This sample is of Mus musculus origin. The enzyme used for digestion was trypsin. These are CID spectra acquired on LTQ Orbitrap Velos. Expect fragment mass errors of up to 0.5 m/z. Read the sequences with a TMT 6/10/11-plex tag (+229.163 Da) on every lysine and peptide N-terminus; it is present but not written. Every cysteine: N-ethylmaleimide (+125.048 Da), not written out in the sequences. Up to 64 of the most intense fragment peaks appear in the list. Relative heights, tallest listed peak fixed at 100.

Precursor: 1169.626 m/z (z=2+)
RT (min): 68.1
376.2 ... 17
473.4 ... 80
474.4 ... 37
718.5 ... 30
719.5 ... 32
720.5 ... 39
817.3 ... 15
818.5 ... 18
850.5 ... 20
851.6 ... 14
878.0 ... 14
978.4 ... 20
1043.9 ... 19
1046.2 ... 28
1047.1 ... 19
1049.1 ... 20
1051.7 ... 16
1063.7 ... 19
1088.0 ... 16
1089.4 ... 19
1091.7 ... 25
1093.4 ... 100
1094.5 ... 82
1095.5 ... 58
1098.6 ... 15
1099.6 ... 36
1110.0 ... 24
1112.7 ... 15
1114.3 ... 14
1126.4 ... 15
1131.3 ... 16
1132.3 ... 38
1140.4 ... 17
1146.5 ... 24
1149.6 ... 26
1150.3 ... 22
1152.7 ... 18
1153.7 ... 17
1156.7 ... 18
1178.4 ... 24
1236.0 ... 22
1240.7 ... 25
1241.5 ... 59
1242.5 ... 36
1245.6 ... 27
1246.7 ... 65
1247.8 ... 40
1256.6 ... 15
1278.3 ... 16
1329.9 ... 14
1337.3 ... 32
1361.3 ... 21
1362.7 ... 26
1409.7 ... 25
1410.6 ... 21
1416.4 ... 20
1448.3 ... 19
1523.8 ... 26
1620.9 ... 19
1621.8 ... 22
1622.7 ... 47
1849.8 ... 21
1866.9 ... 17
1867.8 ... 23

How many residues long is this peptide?
The peptide is 17 residues long.

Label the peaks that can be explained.
- y(1)+, 376.2
- y(2)+, 473.4
- y(5)+, 718.5
- b(4)+, 720.5
- y(6)+, 817.3
- b(6)+, 978.4
- b(7)+, 1093.4
- b(7)+ iso1, 1094.5
- y(9)+, 1098.6
- b(8)+, 1240.7
- y(10)+, 1245.6
- b(12)+, 1620.9
- b(12)+ iso1, 1621.8

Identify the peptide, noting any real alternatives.
NTFQEEDFPALVSSAPK
Reliability: 99%

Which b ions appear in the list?
b4, b6, b7, b8 and b12.

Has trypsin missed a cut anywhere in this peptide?
It has none.